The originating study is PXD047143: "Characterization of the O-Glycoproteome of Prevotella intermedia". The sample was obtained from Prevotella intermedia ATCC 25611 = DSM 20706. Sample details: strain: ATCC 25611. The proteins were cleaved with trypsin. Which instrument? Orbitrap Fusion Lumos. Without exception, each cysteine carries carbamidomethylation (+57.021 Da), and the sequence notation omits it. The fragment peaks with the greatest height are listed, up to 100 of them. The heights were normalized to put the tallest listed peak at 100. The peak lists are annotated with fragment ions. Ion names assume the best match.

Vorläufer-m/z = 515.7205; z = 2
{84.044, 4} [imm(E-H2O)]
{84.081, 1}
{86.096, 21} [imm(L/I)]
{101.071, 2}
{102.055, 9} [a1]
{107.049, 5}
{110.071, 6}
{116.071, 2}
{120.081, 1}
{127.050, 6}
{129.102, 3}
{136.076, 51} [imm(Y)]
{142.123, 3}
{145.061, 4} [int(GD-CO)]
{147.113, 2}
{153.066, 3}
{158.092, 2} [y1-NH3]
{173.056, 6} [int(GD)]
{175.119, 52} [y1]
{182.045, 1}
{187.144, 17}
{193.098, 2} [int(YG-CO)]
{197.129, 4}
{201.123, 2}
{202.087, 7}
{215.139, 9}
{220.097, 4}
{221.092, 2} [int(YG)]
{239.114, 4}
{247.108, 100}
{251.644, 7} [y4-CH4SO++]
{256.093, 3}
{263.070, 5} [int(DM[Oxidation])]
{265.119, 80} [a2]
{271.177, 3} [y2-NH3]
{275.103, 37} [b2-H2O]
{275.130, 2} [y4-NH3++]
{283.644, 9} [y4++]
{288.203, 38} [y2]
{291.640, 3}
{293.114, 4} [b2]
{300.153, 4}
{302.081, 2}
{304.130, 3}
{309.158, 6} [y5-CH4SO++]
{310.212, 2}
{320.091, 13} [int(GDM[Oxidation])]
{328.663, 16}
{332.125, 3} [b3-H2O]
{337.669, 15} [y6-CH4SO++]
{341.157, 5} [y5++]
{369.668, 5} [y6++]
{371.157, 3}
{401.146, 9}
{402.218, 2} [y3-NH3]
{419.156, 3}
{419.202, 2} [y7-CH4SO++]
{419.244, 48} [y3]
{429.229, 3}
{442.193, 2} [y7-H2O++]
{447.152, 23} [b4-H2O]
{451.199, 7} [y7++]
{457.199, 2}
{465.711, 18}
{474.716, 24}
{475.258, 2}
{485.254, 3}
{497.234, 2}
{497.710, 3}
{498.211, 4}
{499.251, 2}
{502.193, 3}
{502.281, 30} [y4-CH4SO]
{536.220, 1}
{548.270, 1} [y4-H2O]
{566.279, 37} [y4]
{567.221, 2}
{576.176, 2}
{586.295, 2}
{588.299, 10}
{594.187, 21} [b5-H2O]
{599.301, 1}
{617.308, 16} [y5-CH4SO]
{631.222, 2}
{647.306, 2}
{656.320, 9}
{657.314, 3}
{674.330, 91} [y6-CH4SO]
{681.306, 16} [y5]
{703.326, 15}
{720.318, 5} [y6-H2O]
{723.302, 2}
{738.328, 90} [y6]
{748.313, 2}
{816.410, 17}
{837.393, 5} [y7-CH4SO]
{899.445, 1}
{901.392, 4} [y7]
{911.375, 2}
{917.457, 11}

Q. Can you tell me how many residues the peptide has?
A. 8 amino acid residues.

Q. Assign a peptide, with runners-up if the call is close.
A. EYGDM[Oxidation]MLR 0.99
Likely interfering peptide: ITLDAPGTDK [z=2] - y1 147.113, b2 215.139, y6 588.299, y7 703.326, y8 816.410, y9 917.457